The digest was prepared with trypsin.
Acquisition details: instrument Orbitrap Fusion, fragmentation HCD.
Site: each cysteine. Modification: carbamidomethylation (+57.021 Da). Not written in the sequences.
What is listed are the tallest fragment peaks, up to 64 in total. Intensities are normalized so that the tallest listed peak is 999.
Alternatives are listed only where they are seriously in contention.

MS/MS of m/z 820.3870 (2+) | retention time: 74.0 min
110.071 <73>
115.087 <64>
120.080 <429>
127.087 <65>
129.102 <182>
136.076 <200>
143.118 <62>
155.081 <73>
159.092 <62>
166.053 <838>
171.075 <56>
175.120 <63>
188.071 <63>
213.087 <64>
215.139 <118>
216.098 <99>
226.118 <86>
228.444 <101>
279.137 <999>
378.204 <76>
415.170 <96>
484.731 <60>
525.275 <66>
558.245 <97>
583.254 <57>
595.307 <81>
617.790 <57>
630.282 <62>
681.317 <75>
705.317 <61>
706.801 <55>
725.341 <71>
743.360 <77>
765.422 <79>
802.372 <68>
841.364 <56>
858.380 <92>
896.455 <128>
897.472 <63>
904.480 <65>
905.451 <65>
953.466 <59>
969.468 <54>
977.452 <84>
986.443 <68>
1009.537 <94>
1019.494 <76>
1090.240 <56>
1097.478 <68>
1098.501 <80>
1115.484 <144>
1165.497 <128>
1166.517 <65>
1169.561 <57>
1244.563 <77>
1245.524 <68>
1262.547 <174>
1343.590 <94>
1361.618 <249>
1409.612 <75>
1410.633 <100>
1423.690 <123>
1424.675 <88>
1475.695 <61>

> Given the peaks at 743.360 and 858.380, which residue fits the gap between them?
For a gap of 115.020, the match is aspartate (D), with residue mass 115.027.

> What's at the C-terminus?
Methionine, symbol M.

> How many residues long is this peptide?
The peptide is 13 residues long.

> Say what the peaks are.
* 166.05 = y1 +M(ox)
* 279.14 = y2 +L
* 378.20 = y3 +V
* 525.28 = y4 +F
* 743.36 = b6
* 858.38 = b7 +D
* 986.44 = b8 +Q
* 1115.48 = b9 +E
* 558.25 = b9(2+)
* 1262.55 = b10 +F
* 1361.62 = b11 +V
* 681.32 = b11(2+)
* 215.14 = y2-CH4SO
* 725.34 = b6-H2O
* 841.36 = b7-NH3
* 1097.48 = b9-H2O
* 1245.52 = b10-NH3
* 120.08 = F immonium

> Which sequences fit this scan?
* EKEENIDQEFVLM(ox) - high

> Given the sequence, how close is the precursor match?
The theoretical m/z is 820.3796, which gives an error of +9.0 ppm.

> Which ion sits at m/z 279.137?
m/z 279.137 is identified as y2, representing the last 2 residues (LM), charge 1+.